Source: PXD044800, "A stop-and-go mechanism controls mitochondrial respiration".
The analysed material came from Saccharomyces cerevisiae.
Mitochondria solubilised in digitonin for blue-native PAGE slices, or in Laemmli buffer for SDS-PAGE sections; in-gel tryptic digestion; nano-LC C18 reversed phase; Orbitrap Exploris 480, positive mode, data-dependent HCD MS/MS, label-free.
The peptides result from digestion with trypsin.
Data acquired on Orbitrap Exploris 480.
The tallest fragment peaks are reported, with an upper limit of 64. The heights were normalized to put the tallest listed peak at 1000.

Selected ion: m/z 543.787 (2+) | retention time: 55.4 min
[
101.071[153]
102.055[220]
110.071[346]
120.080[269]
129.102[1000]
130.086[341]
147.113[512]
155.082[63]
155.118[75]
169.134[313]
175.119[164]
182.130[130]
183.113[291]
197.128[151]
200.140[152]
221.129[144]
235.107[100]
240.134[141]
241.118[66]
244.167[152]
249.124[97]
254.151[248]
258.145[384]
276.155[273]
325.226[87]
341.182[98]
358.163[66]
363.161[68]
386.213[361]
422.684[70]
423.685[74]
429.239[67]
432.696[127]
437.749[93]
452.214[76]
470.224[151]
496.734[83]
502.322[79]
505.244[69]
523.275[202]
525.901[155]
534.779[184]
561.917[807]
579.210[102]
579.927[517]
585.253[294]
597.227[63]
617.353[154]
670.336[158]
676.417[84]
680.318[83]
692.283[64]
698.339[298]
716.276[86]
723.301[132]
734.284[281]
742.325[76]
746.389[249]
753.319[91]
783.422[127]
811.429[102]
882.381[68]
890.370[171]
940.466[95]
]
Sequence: [Glu->pyro-Glu]-ETKEDLIEK (confidence 0.70); alternatively another sequence or form (confidence 0.30)
Neutral mass: 1085.559 Da
Explained peaks:
m/z 147.113: y1
m/z 276.155: y2
m/z 502.322: y4
m/z 617.353: y5
m/z 746.389: y6
m/z 437.749: y7++
m/z 341.182: b3
m/z 470.224: b4
m/z 585.253: b5
m/z 698.339: b6
m/z 811.429: b7
m/z 940.466: b8
m/z 129.102: y1-H2O
m/z 130.086: y1-NH3
m/z 258.145: y2-H2O
m/z 429.239: y7-NH3++
m/z 452.214: b4-H2O
m/z 680.318: b6-H2O
m/z 783.422: a7
m/z 534.779: precursor-H2O++
m/z 358.163: int(EDL)
m/z 102.055: immonium E